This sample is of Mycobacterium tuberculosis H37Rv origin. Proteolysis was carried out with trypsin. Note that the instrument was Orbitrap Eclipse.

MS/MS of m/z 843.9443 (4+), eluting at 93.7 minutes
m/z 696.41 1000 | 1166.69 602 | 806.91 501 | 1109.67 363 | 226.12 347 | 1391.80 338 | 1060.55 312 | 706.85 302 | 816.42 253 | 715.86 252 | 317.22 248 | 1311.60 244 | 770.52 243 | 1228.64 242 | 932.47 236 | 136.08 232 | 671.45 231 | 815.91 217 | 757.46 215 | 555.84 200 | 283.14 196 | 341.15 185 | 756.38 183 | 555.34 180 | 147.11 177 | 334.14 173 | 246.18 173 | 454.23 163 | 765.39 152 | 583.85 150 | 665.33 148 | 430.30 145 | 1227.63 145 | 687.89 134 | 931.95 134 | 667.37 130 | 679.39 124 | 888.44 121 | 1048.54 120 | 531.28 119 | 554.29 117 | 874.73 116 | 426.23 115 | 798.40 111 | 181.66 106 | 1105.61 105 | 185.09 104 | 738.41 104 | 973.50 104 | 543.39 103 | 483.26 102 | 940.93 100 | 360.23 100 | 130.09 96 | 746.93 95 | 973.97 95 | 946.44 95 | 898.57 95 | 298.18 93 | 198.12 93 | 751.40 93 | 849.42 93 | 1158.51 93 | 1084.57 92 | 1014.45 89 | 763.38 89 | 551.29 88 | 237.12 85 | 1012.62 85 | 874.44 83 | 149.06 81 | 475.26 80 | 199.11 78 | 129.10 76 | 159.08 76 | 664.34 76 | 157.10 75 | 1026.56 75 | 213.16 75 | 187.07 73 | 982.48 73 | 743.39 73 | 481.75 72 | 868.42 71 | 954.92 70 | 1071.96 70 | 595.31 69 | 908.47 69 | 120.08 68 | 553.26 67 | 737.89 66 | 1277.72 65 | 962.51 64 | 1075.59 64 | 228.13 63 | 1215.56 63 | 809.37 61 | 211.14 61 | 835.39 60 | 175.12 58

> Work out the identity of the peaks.
147.11 = y(1)+ +K; 246.18 = y(2)+ +V; 317.22 = y(3)+ +A; 430.30 = y(4)+ +L; 543.39 = y(5)+ +L; 671.45 = y(6)+ +Q; 770.52 = y(7)+ +V; 898.57 = y(8)+ +Q; 1012.62 = y(9)+ +N; 1109.67 = y(10)+ +P; 555.34 = y(10)++; 1166.69 = y(11)+ +G; 583.85 = y(11)++; 1391.80 = y(13)+ +PQ; 696.41 = y(13)++; 746.93 = y(14)++ +T; 185.09 = b(2)+ +SP; 298.18 = b(3)+ +L; 483.26 = b(5)+ +GQ; 554.29 = b(6)+ +A; 667.37 = b(7)+ +L; 738.41 = b(8)+ +A; 1060.55 = b(11)+ +GHQ; 665.33 = b(14)++ +PGD; 715.86 = b(15)++ +T; 765.39 = b(16)++ +V; 815.91 = b(17)++ +T; 129.10 = y(1)-H2O+; 130.09 = y(1)-NH3+; 1277.72 = y(12)-NH3+; 687.89 = y(13)-NH3++; 706.85 = b(15)-H2O++; 756.38 = b(16)-H2O++; 806.91 = b(17)-H2O++; 888.44 = b(18)-H2O++; 931.95 = b(19)-H2O++; 982.48 = b(20)-H2O++; 157.10 = a(2)+; 198.12 = int QP-CO; 199.11 = int TP; 211.14 = int PL; 226.12 = int QP; 228.13 = int QV; 283.14 = int QPG; 136.08 = imm. Y; 555.84 = y(10)++ M+1; 816.42 = b(17)++ M+1

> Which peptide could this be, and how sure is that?
SPLGQALAGHQPGDTVTYSTPQGPNQVQLLAVK (0.99)
Probable second peptide in the scan: IVFVGSGPGDPGLLTTR, charge 2, m/z 843.47; its peaks: 175.12 = y(1)+; 213.16 = b(2)+; 360.23 = b(3)+; 757.46 = y(7)+; 1026.56 = y(10)+; 1227.63 = y(13)+